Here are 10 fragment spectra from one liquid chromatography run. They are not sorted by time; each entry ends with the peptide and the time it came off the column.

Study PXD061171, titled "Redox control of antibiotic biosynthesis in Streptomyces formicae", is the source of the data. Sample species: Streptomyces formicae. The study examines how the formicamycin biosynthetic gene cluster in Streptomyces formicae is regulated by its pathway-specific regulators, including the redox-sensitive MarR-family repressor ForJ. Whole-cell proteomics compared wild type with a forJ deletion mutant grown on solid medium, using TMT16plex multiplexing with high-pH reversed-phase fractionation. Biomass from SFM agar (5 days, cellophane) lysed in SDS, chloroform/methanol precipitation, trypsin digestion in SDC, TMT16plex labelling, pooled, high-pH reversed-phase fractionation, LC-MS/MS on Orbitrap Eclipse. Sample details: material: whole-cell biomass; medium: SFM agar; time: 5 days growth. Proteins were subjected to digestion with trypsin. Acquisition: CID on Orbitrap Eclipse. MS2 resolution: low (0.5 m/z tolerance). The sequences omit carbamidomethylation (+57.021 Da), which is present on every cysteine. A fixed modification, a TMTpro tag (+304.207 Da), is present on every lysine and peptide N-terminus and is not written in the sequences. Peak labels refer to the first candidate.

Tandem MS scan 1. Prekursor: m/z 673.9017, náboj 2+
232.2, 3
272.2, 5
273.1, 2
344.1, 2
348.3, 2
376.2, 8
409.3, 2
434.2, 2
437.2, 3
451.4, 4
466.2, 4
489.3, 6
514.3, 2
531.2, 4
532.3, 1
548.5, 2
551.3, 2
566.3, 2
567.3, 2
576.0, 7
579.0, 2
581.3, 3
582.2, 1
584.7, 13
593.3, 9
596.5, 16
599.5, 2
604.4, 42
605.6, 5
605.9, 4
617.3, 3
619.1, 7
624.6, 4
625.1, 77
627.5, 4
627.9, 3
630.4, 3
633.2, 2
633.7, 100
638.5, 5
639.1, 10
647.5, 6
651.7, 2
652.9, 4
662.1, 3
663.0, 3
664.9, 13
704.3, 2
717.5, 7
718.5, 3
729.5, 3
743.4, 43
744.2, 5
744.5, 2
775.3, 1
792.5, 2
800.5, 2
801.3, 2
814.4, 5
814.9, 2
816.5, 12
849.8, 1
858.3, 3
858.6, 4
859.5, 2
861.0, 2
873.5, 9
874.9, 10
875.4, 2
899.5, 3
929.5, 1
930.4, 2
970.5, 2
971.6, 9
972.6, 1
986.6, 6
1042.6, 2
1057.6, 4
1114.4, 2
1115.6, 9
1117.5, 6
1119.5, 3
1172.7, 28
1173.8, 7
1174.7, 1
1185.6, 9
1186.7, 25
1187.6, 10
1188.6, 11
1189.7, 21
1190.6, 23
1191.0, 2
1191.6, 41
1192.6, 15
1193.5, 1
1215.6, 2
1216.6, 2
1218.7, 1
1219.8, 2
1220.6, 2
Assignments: y5 = 531.2; y6 +V = 630.4; y7 +L = 743.4; y9 +ID = 971.6; b1 +A = 376.2; b2 +I = 489.3; b3 +D = 604.4; b4 +L = 717.5; b5 +V = 816.5; b6 +G = 873.5; b7 +L = 986.6; b8 +A = 1057.6; b9 +D = 1172.7; y2-18 = 272.2; a1 = 348.3; precursor-18^2 = 664.9; y5+i = 532.3; b3+i = 605.6; b4+i = 718.5; y9+i = 972.6; b9+i = 1173.8
Potential peptides:
1. AIDLVGLADR, 99%
Elution time: 80.1 minutes

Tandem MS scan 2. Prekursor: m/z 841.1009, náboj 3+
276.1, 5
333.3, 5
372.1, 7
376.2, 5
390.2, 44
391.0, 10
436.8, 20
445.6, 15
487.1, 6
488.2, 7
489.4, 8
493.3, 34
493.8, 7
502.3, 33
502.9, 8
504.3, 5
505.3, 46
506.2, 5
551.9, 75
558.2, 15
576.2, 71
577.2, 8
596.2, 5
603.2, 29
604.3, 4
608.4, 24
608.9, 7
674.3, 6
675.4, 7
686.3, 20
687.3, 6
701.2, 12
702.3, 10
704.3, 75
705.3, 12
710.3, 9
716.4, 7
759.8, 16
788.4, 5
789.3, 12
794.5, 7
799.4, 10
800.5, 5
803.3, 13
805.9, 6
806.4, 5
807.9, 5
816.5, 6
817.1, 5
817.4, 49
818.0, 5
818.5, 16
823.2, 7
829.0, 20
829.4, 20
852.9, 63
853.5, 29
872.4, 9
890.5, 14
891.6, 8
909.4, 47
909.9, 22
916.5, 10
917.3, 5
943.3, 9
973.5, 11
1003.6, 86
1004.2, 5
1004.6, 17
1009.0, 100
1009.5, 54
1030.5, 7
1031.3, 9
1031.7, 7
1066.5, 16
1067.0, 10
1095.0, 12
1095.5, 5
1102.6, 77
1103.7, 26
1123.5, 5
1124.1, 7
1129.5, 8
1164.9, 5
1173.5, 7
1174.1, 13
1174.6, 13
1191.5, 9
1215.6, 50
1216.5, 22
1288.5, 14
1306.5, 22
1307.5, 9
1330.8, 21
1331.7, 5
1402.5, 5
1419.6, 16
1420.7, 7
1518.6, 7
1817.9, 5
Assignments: y2 +TR = 276.1; y3 +G = 333.3; y4 +G = 390.2; y5 +D = 505.3; y6 +A = 576.2; y7 +Q = 704.3; y8 +L = 817.4; y9 +V = 916.5; y11 +CD = 1191.5; y11^2 = 596.2; y12 +D = 1306.5; y13 +L = 1419.6; y13^2 = 710.3; y14 +V = 1518.6; y14^2 = 759.8; y15^2 +I = 816.5; b1 +A = 376.2; b2 +L = 489.4; b4 +GE = 675.4; b5 +N = 789.3; b6 +T = 890.5; b7 +I = 1003.6; b7^2 = 502.3; b8 +V = 1102.6; b8^2 = 551.9; b9 +L = 1215.6; b9^2 = 608.4; b10 +D = 1330.8; b12^2 +CD = 803.3; b13^2 +V = 852.9; b14 +L = 1817.9; b14^2 = 909.4; b15^2 +Q = 973.5; b16^2 +A = 1009.0; b17^2 +D = 1066.5; b18^2 +G = 1095.0; b19^2 +G = 1123.5; b20^2 +T = 1174.1; y4-18 = 372.1; y5-17 = 488.2; y6-18 = 558.2; y7-18 = 686.3; y8-18 = 799.4; y11-18 = 1173.5; y12-18 = 1288.5; b6-18 = 872.4; b12-18^2 = 794.5; y4+i = 391.0; y5+i = 506.2; y6+i = 577.2; y7+i = 705.3; y8-18+i = 800.5; b6+i = 891.6; y9+i = 917.3; b8+i = 1103.7; b9+i = 1216.5; y12+i = 1307.5; b10+i = 1331.7; y13+i = 1420.7
Potential peptides:
1. ALGENTIVLDCDVLQADGGTR, 99%
Elution time: 82.6 minutes

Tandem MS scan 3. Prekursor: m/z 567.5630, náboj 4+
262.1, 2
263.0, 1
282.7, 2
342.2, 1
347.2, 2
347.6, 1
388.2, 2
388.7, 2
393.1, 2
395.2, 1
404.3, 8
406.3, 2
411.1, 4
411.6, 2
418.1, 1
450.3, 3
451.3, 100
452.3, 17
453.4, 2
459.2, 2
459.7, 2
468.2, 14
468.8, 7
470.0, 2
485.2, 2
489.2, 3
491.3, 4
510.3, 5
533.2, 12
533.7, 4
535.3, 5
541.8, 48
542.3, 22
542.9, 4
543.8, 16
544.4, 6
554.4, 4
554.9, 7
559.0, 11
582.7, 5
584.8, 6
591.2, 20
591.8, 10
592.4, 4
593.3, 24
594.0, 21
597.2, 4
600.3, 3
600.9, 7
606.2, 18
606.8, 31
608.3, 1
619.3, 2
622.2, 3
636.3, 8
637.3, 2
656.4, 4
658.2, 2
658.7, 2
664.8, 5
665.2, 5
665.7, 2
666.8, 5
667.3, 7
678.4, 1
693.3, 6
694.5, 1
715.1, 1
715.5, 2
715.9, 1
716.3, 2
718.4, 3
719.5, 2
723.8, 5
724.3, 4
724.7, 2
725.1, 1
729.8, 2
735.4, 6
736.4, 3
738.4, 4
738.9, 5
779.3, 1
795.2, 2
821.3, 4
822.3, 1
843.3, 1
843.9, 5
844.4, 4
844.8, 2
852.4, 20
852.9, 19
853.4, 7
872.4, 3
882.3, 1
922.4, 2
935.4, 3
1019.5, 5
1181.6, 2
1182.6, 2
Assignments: y1 +K = 451.3; y6^2 = 543.8; y7^2 +V = 593.3; y9^2 +NF = 723.8; b1 +V = 404.3; b2 +S = 491.3; b4 +SD = 693.3; b5 +Q = 821.3; b6 +N = 935.4; b6^2 = 468.2; b7^2 +F = 541.8; b8 +V = 1181.6; b8^2 = 591.2; b10^2 +FF = 738.4; b12^2 +NN = 852.4; b7-18^2 or b7-17^2 = 533.2; y1+i = 452.3; b4+i = 694.5; b5+i = 822.3; b8+i = 1182.6
Potential peptides:
1. VSSDQNFVFFNNLK, 99%
Elution time: 90.5 minutes

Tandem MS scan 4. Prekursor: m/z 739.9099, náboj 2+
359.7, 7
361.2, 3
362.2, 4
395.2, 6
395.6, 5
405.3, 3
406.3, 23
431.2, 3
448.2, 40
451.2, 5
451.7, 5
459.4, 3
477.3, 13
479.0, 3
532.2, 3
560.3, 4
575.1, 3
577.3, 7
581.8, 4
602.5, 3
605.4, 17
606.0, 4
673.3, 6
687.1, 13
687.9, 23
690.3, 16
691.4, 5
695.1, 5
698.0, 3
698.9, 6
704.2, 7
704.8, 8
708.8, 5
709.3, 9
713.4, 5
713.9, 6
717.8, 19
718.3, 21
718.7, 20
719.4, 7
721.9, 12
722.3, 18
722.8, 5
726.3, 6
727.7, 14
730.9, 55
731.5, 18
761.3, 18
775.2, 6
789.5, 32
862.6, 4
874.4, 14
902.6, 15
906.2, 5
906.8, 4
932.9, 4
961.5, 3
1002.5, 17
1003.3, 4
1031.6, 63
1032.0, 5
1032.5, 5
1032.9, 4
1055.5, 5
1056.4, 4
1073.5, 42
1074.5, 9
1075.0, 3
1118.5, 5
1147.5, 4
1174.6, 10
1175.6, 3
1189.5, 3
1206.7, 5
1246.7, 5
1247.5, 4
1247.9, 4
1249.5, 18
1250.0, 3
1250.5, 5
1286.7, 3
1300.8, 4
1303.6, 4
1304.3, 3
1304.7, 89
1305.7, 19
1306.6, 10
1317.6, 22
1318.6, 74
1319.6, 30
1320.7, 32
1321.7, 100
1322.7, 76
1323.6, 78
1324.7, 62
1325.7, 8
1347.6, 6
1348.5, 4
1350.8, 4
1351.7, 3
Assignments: y3 +ADR = 361.2; y4 +S = 448.2; y6 +LE = 690.3; y7 +A = 761.3; y8 +L = 874.4; y9 +Q = 1002.5; y10 +A = 1073.5; b1 +T = 406.3; b2 +A = 477.3; b3 +Q = 605.4; b5 +LA = 789.5; b6 +L = 902.6; b7 +E = 1031.6; b8 +S = 1118.5; b10 +AD = 1304.7; y4-17 = 431.2; y5-17 = 560.3; y6-17 = 673.3; y10-18 = 1055.5; b2-18 = 459.4; b10-18 = 1286.7; precursor-18^2 = 730.9; y6+i = 691.4; y9+i = 1003.3; y10-18+i = 1056.4; y10+i = 1074.5; b10+i = 1305.7
Potential peptides:
1. TAQLALESADR, 99%
Elution time: 57.9 minutes

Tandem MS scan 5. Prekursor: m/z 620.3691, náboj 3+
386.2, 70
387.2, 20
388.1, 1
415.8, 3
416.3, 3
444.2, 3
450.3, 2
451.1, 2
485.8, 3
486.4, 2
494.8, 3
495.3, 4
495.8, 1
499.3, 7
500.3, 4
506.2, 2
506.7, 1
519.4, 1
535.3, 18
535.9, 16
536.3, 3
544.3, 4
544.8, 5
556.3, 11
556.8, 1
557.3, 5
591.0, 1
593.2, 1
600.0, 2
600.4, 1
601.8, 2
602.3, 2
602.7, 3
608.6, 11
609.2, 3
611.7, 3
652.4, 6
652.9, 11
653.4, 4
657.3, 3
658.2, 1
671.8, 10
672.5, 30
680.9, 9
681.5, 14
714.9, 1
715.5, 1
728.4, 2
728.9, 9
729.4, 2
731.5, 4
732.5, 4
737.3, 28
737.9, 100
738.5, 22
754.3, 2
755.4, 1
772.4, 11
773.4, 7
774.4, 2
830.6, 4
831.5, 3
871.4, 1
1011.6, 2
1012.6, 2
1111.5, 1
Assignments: y3 +PNR = 386.2; y4 +I = 499.3; y5 +G = 556.3; y6 +T = 657.3; y7 +D = 772.4; y8 +V = 871.4; b4 = 731.5; b5 +V = 830.6; b7^2 +GT = 494.8; b8^2 +V = 544.3; b10^2 +DT = 652.9; b11^2 +G = 680.9; b12^2 +I = 737.9; b7-18^2 = 485.8; b8-18^2 = 535.3; b11-18^2 = 671.8; b12-18^2 or b12-17^2 = 728.9; y3+i = 387.2; y6+i = 658.2; y7+i = 773.4
Potential peptides:
1. LTVIVGTVDTGIPNR, 99%
Elution time: 86.2 minutes

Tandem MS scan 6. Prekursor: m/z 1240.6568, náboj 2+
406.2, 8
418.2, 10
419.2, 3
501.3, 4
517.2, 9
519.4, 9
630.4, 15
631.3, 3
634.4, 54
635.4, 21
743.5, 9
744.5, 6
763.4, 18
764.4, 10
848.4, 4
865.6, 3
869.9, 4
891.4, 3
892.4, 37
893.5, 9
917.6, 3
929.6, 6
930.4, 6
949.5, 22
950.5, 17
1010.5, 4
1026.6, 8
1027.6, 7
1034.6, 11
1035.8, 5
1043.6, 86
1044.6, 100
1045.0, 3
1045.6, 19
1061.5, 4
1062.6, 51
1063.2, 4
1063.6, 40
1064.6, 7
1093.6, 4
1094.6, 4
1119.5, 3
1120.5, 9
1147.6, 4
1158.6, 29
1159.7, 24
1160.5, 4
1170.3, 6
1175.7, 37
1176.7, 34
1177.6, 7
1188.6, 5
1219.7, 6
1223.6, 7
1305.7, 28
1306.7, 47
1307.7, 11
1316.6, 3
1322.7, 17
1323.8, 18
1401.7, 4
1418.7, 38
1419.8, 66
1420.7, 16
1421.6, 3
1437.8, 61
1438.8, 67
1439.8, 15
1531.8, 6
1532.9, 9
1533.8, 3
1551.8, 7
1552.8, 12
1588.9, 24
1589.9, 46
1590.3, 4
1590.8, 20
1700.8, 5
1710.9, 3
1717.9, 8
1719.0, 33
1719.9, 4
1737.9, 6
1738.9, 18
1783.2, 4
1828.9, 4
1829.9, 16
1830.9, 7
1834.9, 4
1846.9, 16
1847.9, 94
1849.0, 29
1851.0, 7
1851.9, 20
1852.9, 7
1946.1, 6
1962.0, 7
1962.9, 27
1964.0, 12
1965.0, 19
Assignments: y4 = 418.2; y5 +V = 517.2; y6 +L = 630.4; y7 +L = 743.5; y8 +W = 929.6; y9 +N = 1043.6; y10 +D = 1158.6; y11 +F = 1305.7; y12 +L = 1418.7; y13 +I = 1531.8; y14 +G = 1588.9; y15 +E = 1717.9; y16 +E = 1846.9; y17 +D = 1962.0; b1 +T = 406.2; b2 +I = 519.4; b3 +D = 634.4; b4 +E = 763.4; b5 +E = 892.4; b6 +G = 949.5; b7 +I = 1062.6; b8 +L = 1175.7; b9 +F = 1322.7; b10 +D = 1437.8; b11 +N = 1551.8; b12 +W = 1737.9; b13 +L = 1851.0; y9-17 = 1026.6; y12-17 = 1401.7; y15-17 = 1700.8; y16-18 = 1828.9; y16-17 = 1829.9; b2-18 = 501.3; b7-18 = 1044.6; b10-18 = 1419.8; b14-18 = 1946.1; a7 = 1034.6; y4+i = 419.2; y6+i = 631.3; b3+i = 635.4; y7+i = 744.5; b4+i = 764.4; b5+i = 893.5; y10+i = 1159.7; b8+i = 1176.7; b9+i = 1323.8; b10-18+i = 1420.7; b10+i = 1438.8; y16-17+i = 1830.9
Potential peptides:
1. TIDEEGILFDNWLLVEGGR, 99%
Elution time: 105.2 minutes

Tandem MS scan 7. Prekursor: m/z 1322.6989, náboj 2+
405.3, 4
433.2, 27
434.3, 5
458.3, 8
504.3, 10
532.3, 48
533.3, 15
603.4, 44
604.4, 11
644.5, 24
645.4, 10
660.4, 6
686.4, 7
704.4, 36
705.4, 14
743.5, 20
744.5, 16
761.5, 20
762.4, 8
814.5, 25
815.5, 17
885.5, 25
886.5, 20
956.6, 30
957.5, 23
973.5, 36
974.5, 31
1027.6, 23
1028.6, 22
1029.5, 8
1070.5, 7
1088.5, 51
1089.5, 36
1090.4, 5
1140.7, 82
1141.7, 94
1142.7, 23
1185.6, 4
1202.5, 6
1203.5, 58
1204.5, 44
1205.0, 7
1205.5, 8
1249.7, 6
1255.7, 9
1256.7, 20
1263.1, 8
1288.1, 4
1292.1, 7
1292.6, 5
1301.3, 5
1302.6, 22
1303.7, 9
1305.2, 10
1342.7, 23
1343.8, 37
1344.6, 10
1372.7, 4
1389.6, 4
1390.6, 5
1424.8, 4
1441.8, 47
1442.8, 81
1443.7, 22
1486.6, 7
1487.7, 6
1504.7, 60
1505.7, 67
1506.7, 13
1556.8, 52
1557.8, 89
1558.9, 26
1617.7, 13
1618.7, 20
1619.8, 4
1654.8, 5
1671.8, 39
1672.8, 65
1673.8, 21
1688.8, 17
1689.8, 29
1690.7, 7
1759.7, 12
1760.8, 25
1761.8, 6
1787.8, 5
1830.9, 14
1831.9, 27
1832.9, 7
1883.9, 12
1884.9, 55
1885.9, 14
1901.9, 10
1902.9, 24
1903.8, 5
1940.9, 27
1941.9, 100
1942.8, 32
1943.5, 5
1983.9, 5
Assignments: y4 = 458.3; y5 +W = 644.5; y7 +AV = 814.5; y8 +A = 885.5; y9 +A = 956.6; y10 +A = 1027.6; y11 +L = 1140.7; y12 +D = 1255.7; y13 +S = 1342.7; y14 +V = 1441.8; y15 +D = 1556.8; y16 +D = 1671.8; y18 +PD = 1883.9; y19 +G = 1940.9; b2 +GA = 433.2; b3 +V = 532.3; b4 +A = 603.4; b5 +T = 704.4; b6 +G = 761.5; b8 +PD = 973.5; b9 +D = 1088.5; b10 +D = 1203.5; b11 +V = 1302.6; b12 +S = 1389.6; b13 +D = 1504.7; b14 +L = 1617.7; b15 +A = 1688.8; b16 +A = 1759.7; b17 +A = 1830.9; b18 +A = 1901.9; y14-17 = 1424.8; y16-17 = 1654.8; b5-18 = 686.4; b9-18 = 1070.5; b10-18 = 1185.6; b12-17 = 1372.7; b13-18 = 1486.6; a2 = 405.3; a3 = 504.3; y6 or b6-18 = 743.5; b2+i = 434.3; b3+i = 533.3; b4+i = 604.4; y5+i = 645.4; b5+i = 705.4; b6+i = 762.4; y9+i = 957.5; b9+i = 1089.5; b10+i = 1204.5; b11+i = 1303.7; b13+i = 1505.7
Potential peptides:
1. GAVATGPDDDVSDLAAAAVWGLIR, 99%
Elution time: 107.9 minutes

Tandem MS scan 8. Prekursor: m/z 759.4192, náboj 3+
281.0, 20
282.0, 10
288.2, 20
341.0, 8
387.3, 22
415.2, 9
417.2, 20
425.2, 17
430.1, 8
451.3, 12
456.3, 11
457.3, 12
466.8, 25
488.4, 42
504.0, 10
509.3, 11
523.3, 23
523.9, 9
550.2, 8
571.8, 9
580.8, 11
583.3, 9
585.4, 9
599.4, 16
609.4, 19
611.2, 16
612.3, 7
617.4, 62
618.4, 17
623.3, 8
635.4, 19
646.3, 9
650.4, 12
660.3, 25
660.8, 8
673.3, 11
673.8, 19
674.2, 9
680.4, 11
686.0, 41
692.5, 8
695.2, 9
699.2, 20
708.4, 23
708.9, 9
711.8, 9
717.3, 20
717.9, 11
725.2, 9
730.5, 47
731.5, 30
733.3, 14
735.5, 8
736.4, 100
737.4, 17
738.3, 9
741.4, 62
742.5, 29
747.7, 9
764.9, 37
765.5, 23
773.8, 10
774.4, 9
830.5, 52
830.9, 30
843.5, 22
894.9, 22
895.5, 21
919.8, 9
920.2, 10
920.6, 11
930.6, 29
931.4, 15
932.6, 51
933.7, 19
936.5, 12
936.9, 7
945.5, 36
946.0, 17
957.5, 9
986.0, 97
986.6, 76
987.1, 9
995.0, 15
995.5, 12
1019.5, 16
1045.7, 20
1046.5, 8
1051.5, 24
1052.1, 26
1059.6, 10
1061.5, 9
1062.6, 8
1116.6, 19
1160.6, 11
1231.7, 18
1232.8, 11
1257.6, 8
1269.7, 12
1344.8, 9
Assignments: y2 +LR = 288.2; y3 +V = 387.3; y4 +T = 488.4; y5 +E = 617.4; y6 +L = 730.5; y7 +L = 843.5; y8 +S = 930.6; y9 +E = 1059.6; y10 +G = 1116.6; y11 +D = 1231.7; y12 +L = 1344.8; b4 = 736.4; b6 +PV = 932.6; b7 +L = 1045.7; b8 +D = 1160.6; b9^2 +G = 609.4; b10^2 +E = 673.8; b11^2 +S = 717.3; b13^2 +LL = 830.5; b14^2 +E = 894.9; b15^2 +T = 945.5; b16^2 +V = 995.0; b17^2 +L = 1051.5; y5-18 = 599.4; b12-18^2 = 764.9; b16-18^2 = 986.0; y5+i = 618.4; b4+i = 737.4; y8+i = 931.4; b6+i = 933.7; b7+i = 1046.5; y11+i = 1232.8
Potential peptides:
1. SGTWPVLDGESLLETVLR, 99%
Elution time: 111.0 minutes

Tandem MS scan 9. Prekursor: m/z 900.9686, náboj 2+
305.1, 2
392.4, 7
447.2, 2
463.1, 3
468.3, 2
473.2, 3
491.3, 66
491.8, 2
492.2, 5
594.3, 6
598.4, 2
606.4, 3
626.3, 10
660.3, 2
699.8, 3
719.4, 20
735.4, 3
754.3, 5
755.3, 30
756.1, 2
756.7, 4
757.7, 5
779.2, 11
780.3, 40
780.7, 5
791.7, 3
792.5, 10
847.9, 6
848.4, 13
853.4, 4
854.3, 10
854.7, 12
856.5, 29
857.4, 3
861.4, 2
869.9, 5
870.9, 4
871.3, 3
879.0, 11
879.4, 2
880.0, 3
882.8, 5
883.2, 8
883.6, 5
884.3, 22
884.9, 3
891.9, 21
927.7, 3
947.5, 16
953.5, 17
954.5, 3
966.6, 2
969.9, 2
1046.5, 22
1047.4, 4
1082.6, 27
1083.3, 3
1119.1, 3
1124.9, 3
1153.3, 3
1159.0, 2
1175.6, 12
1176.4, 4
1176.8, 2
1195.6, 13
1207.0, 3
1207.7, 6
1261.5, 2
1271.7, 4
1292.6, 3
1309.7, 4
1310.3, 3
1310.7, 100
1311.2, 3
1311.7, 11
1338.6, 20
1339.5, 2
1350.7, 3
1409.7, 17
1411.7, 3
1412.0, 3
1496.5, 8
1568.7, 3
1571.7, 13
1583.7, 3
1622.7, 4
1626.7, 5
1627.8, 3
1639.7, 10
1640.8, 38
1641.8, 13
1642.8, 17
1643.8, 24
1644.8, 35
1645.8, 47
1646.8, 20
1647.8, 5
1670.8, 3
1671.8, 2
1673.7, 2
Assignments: y5 = 491.3; y6 +D = 606.4; y7 +L = 719.4; y8 +E = 848.4; y9 +V = 947.5; y10 +V = 1046.5; y11 +E = 1175.6; y12 +Y = 1338.6; y13 +A = 1409.7; b1 +S = 392.4; b2 +A = 463.1; b3 +Y = 626.3; b4 +E = 755.3; b5 +V = 854.3; b6 +V = 953.5; b7 +E = 1082.6; b8 +L = 1195.6; b9 +D = 1310.7; b10 +T = 1411.7; b13 +GTG = 1626.7; y5-18 = 473.2; b9-18 = 1292.6; a3 = 598.4; precursor-18^2 = 891.9; b4+i = 756.1; b6+i = 954.5; y10+i = 1047.4; y11+i = 1176.4; y12+i = 1339.5; b13+i = 1627.8
Potential peptides:
1. SAYEVVELDTGTGR, 99%
Elution time: 66.3 minutes

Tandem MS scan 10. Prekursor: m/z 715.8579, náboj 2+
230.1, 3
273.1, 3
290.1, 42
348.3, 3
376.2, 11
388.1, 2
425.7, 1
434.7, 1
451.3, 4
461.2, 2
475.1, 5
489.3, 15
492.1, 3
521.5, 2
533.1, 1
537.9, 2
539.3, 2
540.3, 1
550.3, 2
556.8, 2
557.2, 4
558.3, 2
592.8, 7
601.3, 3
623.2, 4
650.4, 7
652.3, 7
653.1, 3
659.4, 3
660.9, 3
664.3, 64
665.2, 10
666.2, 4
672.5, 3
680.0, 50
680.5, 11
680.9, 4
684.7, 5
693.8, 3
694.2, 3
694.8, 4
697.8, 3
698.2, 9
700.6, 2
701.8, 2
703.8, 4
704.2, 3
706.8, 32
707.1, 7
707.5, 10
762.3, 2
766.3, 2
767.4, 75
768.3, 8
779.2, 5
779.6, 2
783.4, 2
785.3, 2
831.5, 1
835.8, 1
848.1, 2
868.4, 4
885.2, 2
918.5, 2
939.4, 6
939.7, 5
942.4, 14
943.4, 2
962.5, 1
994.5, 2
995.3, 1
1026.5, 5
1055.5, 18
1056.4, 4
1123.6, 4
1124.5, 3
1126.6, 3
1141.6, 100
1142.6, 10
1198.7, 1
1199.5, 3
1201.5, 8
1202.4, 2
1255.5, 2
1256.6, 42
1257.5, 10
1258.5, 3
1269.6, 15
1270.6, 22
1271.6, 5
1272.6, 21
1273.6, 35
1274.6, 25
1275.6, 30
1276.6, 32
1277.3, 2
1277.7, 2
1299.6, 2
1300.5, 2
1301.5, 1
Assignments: y2 +DR = 290.1; y4 +SD = 492.1; y6 +TA = 664.3; y7 +D = 779.2; y8 +Y = 942.4; y9 +L = 1055.5; b1 +A = 376.2; b2 +L = 489.3; b3 +Y = 652.3; b4 +D = 767.4; b5 +T = 868.4; b6 +A = 939.4; b7 +S = 1026.5; b8 +D = 1141.6; b9 +D = 1256.6; y4-17 = 475.1; b8-18 = 1123.6; a1 = 348.3; precursor-18^2 = 706.8; y6+i = 665.2; b4+i = 768.3; y8+i = 943.4; y9+i = 1056.4; b8-18+i = 1124.5; b8+i = 1142.6; b9+i = 1257.5
Potential peptides:
1. ALYDTASDDR, 99%
Elution time: 49.4 minutes